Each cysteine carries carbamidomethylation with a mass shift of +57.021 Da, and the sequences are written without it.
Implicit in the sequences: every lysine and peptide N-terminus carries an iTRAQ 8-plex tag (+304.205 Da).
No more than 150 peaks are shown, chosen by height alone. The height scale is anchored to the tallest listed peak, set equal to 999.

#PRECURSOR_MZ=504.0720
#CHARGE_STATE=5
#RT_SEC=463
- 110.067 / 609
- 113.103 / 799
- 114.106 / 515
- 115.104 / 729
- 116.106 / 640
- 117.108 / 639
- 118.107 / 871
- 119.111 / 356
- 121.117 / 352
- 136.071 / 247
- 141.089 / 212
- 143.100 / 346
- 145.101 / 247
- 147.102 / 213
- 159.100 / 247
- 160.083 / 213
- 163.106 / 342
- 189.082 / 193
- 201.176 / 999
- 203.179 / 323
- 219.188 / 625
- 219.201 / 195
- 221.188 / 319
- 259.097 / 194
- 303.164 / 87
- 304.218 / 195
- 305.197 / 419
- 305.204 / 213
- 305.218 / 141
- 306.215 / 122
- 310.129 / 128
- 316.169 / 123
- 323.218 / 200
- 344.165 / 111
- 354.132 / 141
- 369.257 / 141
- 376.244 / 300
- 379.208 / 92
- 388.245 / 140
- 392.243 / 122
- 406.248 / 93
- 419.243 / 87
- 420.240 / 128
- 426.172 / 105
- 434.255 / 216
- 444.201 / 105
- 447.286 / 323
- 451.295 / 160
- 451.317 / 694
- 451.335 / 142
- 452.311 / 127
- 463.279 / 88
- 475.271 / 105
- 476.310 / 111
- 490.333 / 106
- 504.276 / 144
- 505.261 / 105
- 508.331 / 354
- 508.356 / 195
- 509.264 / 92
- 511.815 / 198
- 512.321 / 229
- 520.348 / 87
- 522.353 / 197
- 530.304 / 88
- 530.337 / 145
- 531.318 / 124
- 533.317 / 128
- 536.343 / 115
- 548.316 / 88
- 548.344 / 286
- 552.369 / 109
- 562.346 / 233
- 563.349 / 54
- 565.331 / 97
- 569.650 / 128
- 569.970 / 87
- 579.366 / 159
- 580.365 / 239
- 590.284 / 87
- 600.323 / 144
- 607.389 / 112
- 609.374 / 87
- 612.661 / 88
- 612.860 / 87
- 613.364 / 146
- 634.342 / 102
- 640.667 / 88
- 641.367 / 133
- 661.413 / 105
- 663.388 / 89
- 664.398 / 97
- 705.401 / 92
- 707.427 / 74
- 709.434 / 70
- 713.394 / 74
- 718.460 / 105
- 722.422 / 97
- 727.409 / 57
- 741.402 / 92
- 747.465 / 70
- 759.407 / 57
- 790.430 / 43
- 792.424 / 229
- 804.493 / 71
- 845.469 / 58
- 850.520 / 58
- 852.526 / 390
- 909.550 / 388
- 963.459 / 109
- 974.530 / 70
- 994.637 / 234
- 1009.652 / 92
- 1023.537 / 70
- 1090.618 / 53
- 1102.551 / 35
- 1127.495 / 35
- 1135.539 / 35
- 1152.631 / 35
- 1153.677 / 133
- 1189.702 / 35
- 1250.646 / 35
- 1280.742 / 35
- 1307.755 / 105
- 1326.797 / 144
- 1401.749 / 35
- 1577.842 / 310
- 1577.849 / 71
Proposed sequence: KDGLMATHDEETEK - 0.90
Mods: only the fixed ones; Elemental formula: C86[13C]21H178N27[15N]3O36S; Calculated mass: 2515.3356 Da; Precursor error: -4.8 ppm; Share of listed intensity explained: 34%; Bonds covered: 11 of 13; Residues the ladder does not order: H8-D9
Ion assignments:
118.107 → reporter
113.103 → reporter
115.104 → reporter
451.317 → y1
116.106 → reporter
117.108 → reporter
114.106 → reporter
852.526 → b2
909.550 → b3
119.111 → reporter
121.117 → reporter
580.365 → y2
562.346 → y2-H2O
512.321 → b4++ iso1
792.424 → y4-H2O
511.815 → b4++
369.257 → b1++
1153.677 → b5
1307.755 → b7-H2O
663.388 → b7++
612.661 → b11+++
612.860 → b6++
1577.849 → b9
563.349 → y2-H2O iso1

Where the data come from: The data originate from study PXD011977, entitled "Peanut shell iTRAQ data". The sample was prepared from Arachis hypogaea. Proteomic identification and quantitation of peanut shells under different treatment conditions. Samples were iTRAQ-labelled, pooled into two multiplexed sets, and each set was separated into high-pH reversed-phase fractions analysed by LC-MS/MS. Sample details: run type: fraction series; material: shell; extract: high-pH reversed-phase peptide fraction; itraq channels: mixed treatment conditions. The peptides come from proteins digested with trypsin. Spectra from TripleTOF 5600.